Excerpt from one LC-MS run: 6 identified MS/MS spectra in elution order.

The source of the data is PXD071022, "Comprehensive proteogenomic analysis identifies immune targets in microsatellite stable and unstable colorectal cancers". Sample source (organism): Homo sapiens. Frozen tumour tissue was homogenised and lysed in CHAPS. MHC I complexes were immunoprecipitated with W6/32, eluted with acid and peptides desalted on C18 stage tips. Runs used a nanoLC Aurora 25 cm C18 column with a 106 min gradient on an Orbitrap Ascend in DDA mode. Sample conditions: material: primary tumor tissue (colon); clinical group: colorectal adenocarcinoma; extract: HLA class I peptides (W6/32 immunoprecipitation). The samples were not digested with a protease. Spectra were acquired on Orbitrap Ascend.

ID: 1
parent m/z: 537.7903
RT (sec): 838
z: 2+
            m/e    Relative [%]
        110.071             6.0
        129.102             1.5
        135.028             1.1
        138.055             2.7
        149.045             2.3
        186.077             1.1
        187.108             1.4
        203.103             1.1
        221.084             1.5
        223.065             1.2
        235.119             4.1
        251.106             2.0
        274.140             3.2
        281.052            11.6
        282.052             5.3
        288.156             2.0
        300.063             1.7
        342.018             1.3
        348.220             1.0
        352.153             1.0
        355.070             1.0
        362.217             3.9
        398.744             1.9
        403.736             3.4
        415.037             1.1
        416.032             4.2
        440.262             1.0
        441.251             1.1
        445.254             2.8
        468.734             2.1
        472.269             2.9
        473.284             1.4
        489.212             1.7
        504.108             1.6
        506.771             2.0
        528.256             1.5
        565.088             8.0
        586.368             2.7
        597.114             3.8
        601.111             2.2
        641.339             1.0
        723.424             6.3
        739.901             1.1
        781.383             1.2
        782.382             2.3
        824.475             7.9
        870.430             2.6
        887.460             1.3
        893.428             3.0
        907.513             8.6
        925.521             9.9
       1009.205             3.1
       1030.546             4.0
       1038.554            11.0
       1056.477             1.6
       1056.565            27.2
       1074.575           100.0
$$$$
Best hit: STRKIHTTM
Certainty: 99%
Molecular formula: C44H79N15O14S; Protein match: Nucleolar protein 6 (NOL6, Q9H6R4); Organism: Homo sapiens; Order taken from the database: S1-K4
Labelled peaks:
  1074.575 p
  925.521 b8
  907.513 b8-H2O
  824.475 b7
  723.424 b6
  110.071 imm(H)
  362.217 b6 2+
  403.736 b7-H2O 2+
  586.368 b5
  251.106 y2
  489.212 y4
  473.284 b4
  352.153 y3

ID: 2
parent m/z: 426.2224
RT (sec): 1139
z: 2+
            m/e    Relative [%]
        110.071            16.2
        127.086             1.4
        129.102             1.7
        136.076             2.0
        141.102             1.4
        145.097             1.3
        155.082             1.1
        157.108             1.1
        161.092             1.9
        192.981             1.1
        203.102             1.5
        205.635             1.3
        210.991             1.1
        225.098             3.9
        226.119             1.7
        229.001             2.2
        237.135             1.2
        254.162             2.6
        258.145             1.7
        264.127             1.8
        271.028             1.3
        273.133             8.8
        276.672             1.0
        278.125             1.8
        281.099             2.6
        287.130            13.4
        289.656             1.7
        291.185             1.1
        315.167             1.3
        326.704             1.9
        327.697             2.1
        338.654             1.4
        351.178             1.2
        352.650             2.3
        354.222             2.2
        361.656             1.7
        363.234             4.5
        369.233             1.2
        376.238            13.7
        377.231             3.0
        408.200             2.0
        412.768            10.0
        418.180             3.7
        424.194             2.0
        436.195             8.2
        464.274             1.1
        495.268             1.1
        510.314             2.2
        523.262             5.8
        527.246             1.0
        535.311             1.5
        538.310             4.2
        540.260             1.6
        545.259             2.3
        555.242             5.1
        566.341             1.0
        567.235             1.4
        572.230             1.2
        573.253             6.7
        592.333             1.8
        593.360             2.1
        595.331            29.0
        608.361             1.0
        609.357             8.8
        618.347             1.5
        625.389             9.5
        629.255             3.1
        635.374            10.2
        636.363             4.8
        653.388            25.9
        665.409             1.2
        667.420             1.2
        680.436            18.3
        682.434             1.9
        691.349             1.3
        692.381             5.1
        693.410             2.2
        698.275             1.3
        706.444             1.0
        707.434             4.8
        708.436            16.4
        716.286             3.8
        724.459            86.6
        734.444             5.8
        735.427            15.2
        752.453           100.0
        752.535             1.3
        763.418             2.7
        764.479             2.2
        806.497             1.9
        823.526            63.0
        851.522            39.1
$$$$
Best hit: TANHVPAAA
Certainty: 90%
Molecular formula: C36H58N12O12; Protein match: Sec1 family domain-containing protein 2 (SCFD2, Q8WU76); Organism: Homo sapiens; Order taken from the database: T1-H4, P6-A7
Labelled peaks:
  110.071 imm(H)
  523.262 b5
  424.194 b4
  161.092 y2
  691.349 b7
  145.097 a2
  155.082 b2-H2O
  495.268 a5
Likely co-fragmented peptide: HSGPGHMM/2 at m/z 427.18, with b2 225.098, y2 281.099, b5 436.195, y5 572.230, b6 573.253, y6 629.255, y7 716.286

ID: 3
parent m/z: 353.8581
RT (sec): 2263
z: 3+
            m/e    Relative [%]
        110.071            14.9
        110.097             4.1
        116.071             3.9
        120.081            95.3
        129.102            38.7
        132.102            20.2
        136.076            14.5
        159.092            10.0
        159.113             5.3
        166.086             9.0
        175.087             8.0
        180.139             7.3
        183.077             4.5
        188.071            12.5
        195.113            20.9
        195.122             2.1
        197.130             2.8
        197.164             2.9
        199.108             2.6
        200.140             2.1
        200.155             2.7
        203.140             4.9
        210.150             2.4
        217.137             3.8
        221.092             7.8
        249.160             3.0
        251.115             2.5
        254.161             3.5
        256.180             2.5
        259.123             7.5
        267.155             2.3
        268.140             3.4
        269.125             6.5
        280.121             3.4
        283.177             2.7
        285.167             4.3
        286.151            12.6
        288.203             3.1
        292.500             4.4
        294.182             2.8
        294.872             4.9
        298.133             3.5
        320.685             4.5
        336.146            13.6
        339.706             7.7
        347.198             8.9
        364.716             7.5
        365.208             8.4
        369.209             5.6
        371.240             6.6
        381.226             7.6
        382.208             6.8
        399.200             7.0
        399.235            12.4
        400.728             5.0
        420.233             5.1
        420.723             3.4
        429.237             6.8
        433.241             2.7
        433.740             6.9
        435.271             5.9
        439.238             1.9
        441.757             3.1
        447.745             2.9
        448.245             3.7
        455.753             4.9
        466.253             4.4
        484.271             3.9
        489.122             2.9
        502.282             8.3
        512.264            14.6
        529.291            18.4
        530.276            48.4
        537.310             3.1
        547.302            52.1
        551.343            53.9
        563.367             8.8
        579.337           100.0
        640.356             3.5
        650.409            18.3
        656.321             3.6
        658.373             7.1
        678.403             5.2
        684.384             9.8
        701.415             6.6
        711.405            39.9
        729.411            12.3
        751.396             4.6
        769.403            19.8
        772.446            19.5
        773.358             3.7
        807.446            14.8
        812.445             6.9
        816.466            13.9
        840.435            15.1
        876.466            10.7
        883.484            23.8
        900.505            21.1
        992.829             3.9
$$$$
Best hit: LTRAHVESF
Certainty: 95%
Molecular formula: C47H74N14O14; Protein match: DNA-directed RNA polymerase I subunit RPA2 (POLR1B, Q9H9Y6); Organism: Homo sapiens; Order taken from the database: L1-R3, A4-H5
Labelled peaks:
  579.337 b5
  120.081 imm(F)
  551.343 a5
  650.409 a6
  110.071 imm(H)
  807.446 b7
  876.466 b8-H2O
  166.086 y1
  339.706 b6 2+
  371.240 b3
  678.403 b6
  466.253 int(TRAH)
  447.745 b8 2+
  197.130 b2-H2O

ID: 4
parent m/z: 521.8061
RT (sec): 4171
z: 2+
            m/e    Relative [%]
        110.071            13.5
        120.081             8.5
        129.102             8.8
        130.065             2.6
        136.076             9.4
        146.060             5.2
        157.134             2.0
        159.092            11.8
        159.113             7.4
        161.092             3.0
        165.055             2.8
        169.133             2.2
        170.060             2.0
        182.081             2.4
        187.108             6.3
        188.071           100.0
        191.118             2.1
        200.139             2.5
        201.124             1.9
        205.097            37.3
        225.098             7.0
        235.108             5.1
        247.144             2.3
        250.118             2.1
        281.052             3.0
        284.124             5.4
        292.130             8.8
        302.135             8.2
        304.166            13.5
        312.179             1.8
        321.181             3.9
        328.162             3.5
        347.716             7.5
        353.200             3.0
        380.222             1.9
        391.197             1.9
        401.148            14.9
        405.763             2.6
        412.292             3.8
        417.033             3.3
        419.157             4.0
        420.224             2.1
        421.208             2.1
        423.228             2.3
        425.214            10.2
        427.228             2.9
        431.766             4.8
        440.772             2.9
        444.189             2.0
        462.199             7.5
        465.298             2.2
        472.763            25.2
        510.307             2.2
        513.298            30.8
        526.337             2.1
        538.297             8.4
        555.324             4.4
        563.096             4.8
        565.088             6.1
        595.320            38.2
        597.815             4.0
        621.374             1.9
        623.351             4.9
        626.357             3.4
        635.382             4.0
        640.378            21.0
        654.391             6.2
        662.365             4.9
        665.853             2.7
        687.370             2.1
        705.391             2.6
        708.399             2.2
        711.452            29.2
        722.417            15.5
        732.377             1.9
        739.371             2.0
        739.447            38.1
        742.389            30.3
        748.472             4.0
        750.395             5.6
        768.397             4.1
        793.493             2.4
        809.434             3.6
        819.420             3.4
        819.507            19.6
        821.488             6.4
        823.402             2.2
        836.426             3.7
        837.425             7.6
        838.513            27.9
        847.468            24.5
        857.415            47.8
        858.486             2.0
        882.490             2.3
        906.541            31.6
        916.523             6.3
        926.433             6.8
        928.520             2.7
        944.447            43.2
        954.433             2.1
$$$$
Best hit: IAKVNNVVW
Certainty: 99%
Molecular formula: C49H79N13O12; Protein match: Threonine--tRNA ligase 1, cytoplasmic (TARS1, P26639); Organism: Homo sapiens; Order taken from the database: I1-A2, K3-V4
Labelled peaks:
  739.447 b7
  205.097 y1
  513.298 p-NH3 2+
  711.452 a7
  838.513 b8
  640.378 b6
  722.417 b7-NH3
  304.166 y2
  159.092 imm(W)
  821.488 b8-NH3
  623.351 b6-NH3
  412.292 b4
  328.162 int(VNN)
  427.228 int(VNNV)
  526.337 b5
  858.486 y7
  157.134 a2
  312.179 b6-NH3 2+
Likely co-fragmented peptide: VSDFGLSRY/2 at m/z 522.26, with y1 182.081, b2 187.108, b3 302.135, y3 425.214, y4 538.297, y5 595.320, y6 742.389, y7 857.415, y8 944.447

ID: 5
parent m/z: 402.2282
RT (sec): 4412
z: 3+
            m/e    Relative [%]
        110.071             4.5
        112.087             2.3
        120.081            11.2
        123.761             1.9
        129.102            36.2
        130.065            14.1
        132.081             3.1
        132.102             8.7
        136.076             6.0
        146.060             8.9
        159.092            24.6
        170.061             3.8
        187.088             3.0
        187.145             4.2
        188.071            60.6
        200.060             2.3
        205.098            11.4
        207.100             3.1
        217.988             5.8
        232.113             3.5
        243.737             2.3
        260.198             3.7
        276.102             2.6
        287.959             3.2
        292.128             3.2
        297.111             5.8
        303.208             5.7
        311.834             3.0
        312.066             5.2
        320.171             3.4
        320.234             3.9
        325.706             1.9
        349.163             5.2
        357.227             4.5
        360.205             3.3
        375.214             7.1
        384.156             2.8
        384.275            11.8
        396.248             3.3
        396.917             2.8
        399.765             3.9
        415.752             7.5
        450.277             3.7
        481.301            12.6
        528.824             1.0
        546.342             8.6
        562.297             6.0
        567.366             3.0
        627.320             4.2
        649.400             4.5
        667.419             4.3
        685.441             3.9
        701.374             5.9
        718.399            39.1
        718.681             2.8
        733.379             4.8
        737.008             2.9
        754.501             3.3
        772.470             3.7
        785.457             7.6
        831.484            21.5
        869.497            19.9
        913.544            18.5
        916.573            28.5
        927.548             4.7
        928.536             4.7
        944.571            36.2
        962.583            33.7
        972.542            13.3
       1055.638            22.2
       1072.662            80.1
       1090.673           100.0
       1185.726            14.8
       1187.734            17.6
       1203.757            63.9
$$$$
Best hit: KVRSLTLDSW
Certainty: 90%
Molecular formula: C54H89N15O16; Order taken from the database: K1-R3, S4-T6
Labelled peaks:
  159.092 imm(W)
  913.544 b8
  384.275 b3
  205.098 y1
  667.419 b6-H2O
  399.765 b7 2+
  685.441 b6
  292.128 y2
  567.366 b5-NH3
  187.088 y1-H2O
  112.087 imm(R-NH3)
Likely co-fragmented peptide: RYLERLIKL/3 at m/z 401.92, with y1 132.102, y2 260.198, b2 320.171, b4 562.297, b5 718.399, b6 831.484, b7 944.571, b8 1072.662

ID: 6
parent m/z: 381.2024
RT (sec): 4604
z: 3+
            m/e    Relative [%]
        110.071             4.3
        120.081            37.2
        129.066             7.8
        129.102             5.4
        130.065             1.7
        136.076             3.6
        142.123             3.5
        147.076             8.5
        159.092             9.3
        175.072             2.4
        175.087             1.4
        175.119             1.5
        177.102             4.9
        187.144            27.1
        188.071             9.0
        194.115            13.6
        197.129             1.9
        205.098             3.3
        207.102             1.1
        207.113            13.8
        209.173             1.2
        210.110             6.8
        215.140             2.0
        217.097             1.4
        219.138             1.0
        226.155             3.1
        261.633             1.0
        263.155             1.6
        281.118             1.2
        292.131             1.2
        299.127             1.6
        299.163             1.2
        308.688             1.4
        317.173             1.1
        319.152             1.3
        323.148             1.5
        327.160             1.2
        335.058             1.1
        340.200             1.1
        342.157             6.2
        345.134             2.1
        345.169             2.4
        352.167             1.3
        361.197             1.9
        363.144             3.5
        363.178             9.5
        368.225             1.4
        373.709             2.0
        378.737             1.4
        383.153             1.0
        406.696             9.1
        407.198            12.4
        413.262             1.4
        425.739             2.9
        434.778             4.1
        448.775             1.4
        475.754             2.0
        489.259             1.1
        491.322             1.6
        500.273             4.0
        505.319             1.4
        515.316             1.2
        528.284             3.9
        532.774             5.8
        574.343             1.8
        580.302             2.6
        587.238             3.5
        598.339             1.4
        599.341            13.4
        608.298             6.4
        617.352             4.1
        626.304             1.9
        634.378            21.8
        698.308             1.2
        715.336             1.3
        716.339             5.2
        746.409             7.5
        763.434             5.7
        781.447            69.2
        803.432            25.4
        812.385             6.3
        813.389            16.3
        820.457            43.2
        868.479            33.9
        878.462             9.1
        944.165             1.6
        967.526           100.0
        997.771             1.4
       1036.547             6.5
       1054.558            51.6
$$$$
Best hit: SSFGFVRRW
Certainty: 99%
Molecular formula: C54H76N16O12; Protein match: Arylsulfatase D (ARSD, P51689); Organism: Homo sapiens; Order taken from the database: V6-R7
Labelled peaks:
  967.526 y7
  1054.558 y8
  820.457 y6
  120.081 imm(F)
  803.432 y6-NH3
  599.341 y4-NH3
  159.092 imm(W)
  147.076 a2
  746.409 y5-NH3
  1036.547 y8-H2O
  763.434 y5
  500.273 y3-NH3
  205.098 y1
  175.072 b2
  475.754 y7-NH3 2+
  373.709 y5-NH3 2+
  361.197 y2
  308.688 y4 2+
  352.167 int(FGF)
  292.131 int(SFG)